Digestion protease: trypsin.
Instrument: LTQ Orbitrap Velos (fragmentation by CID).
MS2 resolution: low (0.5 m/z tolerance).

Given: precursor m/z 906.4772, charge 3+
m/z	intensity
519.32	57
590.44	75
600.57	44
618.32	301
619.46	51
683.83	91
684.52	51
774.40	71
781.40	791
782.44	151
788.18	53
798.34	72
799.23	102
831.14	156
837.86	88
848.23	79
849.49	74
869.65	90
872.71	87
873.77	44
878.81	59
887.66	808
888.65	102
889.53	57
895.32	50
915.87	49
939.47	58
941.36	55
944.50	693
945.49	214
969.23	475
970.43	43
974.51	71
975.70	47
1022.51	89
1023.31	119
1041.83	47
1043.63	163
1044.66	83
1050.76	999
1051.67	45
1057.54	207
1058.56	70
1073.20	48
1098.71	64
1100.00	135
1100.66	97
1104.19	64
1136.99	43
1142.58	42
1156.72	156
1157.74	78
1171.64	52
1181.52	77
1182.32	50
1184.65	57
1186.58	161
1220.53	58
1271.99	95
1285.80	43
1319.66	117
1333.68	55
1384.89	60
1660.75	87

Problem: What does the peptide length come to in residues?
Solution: It has 24 residues.

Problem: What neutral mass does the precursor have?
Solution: Evaluating 3 × (m/z − 1.00728) gives 2716.410 Da.

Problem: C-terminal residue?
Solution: K = lysine.

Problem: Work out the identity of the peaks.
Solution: 781.40 -> y7, 944.50 -> y8, 1057.54 -> y9, 1186.58 -> y10, 1333.68 -> y11, 872.71 -> y15 2+, 1050.76 -> y19 2+, 1100.00 -> y20 2+, 1181.52 -> y21 2+, 519.32 -> b4, 618.32 -> b5, 974.51 -> b9, 1184.65 -> b11, 1384.89 -> b13, 1660.75 -> b15, 831.14 -> b15 2+, 887.66 -> b16 2+, 969.23 -> b17 2+, 1285.80 -> y23-H2O 2+, 683.83 -> b13-H2O 2+, 1043.63 -> a10, 1156.72 -> a11, 619.46 -> b5 iso1, 782.44 -> y7 iso1, 945.49 -> y8 iso1, 975.70 -> b9 iso1, 1058.56 -> y9 iso1

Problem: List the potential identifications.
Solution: ELLYVPTASPISIFEIYPSGYVMK
Certainty: 0.99

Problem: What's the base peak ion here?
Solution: m/z 1050.76 is due to y19 2+, that is, the last 19 residues (PTASPISIFEIYPSGYVMK), charge 2+.

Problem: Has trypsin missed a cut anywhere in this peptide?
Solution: Missed cleavages: none.

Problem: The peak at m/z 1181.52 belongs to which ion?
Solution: m/z 1181.52 is y21 2+: the last 21 residues (YVPTASPISIFEIYPSGYVMK), charge 2+.

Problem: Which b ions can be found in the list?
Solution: b4, b5, b9, b11, b13, b15, b16 and b17.